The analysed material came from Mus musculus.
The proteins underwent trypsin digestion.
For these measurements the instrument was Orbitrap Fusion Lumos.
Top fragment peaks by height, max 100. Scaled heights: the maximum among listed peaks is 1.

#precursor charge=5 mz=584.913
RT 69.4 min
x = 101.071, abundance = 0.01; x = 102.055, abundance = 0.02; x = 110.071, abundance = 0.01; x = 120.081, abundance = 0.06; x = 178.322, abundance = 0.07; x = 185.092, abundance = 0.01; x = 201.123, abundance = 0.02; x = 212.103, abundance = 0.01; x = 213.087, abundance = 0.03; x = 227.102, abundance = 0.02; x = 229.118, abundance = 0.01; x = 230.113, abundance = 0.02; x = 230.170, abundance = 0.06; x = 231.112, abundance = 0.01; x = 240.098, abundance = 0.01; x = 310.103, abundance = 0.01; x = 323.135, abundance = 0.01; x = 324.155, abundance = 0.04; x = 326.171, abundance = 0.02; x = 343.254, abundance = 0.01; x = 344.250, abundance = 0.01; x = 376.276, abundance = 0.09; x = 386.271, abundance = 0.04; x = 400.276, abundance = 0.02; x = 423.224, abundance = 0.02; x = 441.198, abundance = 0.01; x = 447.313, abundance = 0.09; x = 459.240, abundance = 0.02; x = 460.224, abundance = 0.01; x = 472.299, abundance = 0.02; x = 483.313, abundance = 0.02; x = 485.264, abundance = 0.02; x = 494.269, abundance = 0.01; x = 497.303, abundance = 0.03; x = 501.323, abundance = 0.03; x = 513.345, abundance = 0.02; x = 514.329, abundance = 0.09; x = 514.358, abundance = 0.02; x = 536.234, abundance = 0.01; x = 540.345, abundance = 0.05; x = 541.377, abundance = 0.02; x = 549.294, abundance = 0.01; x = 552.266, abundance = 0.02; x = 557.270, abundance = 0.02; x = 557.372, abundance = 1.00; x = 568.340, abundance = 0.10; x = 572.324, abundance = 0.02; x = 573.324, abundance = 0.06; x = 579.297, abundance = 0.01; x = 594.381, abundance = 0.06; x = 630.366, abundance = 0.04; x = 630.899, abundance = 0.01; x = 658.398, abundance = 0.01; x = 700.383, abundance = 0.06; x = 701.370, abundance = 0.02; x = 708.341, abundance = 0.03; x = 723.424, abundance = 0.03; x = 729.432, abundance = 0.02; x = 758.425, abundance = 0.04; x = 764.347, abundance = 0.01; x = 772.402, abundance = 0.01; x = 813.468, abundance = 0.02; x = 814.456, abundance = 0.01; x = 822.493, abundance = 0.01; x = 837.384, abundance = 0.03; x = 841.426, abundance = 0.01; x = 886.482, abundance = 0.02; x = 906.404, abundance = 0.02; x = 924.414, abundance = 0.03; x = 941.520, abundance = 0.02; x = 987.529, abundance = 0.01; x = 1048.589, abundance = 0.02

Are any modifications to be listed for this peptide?
Yes, it bears a TMT 6/10/11-plex tag on the N-terminus and a TMT 6/10/11-plex tag on K22.

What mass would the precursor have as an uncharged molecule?
2919.529 Da. Working: subtract the proton mass 1.00728 from the m/z, then multiply by 5.

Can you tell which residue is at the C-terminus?
Lysine, K.

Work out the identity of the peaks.
376.276,y1
447.313,y2
594.381,y3
723.424,y4
822.493,y5
1048.589,y7
573.324,y8^2
400.276,b2
501.323,b3
630.366,b4
758.425,b5
886.482,b6
987.529,b7
483.313,b3-18
324.155,internal-PPE
326.171,internal-LPD
423.224,internal-LPDP
536.234,internal-PDPPE
552.266,internal-PPEVE
101.071,imm(Q)
102.055,imm(E)
120.081,imm(F)
230.170,whole tag

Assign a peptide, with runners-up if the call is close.
(+229.16)-GLTEQQTQFTSLPDPPEVEFAK(+229.16)
Confidence: secure, 99%

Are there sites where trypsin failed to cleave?
Missed cleavages: none.

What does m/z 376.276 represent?
The ion y1 gives the peak at m/z 376.276; it corresponds to the last residue (K), charge 1+.

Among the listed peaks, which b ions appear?
b2, b3, b4, b5, b6 and b7.

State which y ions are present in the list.
y1, y2, y3, y4, y5, y7 and y8.